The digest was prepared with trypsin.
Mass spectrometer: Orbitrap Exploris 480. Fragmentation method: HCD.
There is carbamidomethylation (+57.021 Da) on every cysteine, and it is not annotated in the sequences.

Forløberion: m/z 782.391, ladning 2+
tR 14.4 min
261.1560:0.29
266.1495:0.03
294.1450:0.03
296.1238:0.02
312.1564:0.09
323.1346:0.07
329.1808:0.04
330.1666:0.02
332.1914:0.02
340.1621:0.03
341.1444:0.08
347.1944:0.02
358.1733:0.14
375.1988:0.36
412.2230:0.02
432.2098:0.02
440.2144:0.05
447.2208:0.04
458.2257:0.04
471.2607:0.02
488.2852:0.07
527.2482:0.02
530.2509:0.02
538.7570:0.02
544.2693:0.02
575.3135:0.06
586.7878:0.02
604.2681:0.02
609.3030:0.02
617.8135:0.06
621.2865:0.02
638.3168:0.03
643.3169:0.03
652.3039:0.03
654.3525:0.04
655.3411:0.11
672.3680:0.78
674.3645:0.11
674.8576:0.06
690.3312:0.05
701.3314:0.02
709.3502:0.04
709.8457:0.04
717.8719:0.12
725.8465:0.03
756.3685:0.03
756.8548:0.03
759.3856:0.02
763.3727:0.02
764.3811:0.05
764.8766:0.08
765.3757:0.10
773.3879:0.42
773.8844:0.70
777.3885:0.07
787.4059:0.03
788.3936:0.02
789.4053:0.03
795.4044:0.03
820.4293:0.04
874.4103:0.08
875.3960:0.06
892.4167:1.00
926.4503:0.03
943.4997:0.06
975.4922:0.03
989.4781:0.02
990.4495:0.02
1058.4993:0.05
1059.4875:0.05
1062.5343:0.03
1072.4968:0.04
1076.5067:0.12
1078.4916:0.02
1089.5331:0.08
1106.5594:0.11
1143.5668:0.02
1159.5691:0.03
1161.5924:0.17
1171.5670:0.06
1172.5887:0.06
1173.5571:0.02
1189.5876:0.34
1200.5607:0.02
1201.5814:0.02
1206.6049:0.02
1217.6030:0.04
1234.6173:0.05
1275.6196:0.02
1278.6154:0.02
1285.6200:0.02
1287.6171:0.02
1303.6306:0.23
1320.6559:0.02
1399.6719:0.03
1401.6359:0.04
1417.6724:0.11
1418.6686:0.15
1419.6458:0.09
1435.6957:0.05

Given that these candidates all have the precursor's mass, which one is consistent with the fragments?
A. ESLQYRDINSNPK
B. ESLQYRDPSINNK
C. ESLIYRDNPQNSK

Answer B: ESLQYRDPSINNK. Match counts for b and y ions: 15 for A, 23 for B and 7 for C.

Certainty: secure
Assigned peaks: 261.1560: y2; 312.1564: b3-H2O; 329.1808: internal-SLQ; 330.1666: b3; 358.1733: y3-NH3; 375.1988: y3; 412.2230: internal-PSIN; 440.2144: b4-H2O; 458.2257: b4; 471.2607: y4-NH3; 488.2852: y4; 538.7570: b9²⁺; 575.3135: y5; 586.7878: b10-NH3²⁺; 604.2681: b5-NH3; 609.3030: y10-NH3²⁺; 617.8135: y10²⁺; 621.2865: b5; 643.3169: b11-H2O²⁺; 654.3525: y6-H2O; 655.3411: y6-NH3; 672.3680: y6; 674.3645: y11²⁺; 717.8719: y12²⁺; 759.3856: b6-H2O; 773.3879: precursor-H2O²⁺; 773.8844: precursor-NH3²⁺; 777.3885: b6; 787.4059: y7; 874.4103: b7-H2O; 875.3960: b7-NH3; 892.4167: b7; 943.4997: y8; 989.4781: b8; 1058.4993: b9-H2O; 1059.4875: b9-NH3; 1076.5067: b9; 1089.5331: y9-NH3; 1106.5594: y9; 1161.5924: a10; 1171.5670: b10-H2O; 1189.5876: b10; 1217.6030: y10-NH3; 1234.6173: y10; 1285.6200: b11-H2O; 1303.6306: b11; 1399.6719: b12-H2O; 1417.6724: b12; 1418.6686: b12+i